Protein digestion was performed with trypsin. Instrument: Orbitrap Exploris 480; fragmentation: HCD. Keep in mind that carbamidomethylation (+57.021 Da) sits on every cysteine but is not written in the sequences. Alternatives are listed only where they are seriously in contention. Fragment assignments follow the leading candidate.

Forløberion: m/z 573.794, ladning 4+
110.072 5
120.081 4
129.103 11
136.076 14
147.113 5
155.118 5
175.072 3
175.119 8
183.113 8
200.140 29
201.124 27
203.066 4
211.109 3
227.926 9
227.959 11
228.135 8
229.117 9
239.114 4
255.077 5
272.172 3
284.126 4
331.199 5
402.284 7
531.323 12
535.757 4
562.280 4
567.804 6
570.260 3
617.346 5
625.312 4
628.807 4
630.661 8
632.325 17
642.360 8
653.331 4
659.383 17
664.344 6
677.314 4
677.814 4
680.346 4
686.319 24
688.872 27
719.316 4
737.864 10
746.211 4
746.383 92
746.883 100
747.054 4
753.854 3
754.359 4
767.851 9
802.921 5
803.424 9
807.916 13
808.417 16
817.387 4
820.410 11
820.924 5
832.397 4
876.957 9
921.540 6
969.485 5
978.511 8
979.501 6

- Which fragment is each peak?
  - 110.072: immonium H
- 120.081: immonium F
- 136.076: immonium Y
- 175.072: a2
- 175.119: y1
- 183.113: internal VT-H2O
- 200.140: internal VQ-CO
- 201.124: internal VT
- 203.066: b2
- 211.109: internal EV-H2O
- 228.135: internal VQ
- 229.117: internal EV
- 239.114: internal TH
- 284.126: b3-H2O
- 402.284: y3
- 531.323: y4
- 628.807: b11^2+
- 630.661: y15^3+
- 642.360: y5-NH3
- 653.331: b6
- 659.383: y5
- 664.344: y16^3+
- 677.314: b12-H2O^2+
- 677.814: b12-H2O^2+ iso1
- 686.319: b12^2+
- 746.883: y12^2+
- 767.851: b13^2+
- 817.387: b14^2+
- 820.410: y13^2+
- 876.957: y14^2+

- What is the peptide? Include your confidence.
  DSVTHLFDRNADYVQEVKR, near certain, 99%

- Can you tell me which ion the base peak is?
  Peak at m/z 746.883, assigned y12^2+: the last 12 residues (DRNADYVQEVKR), charge 2+.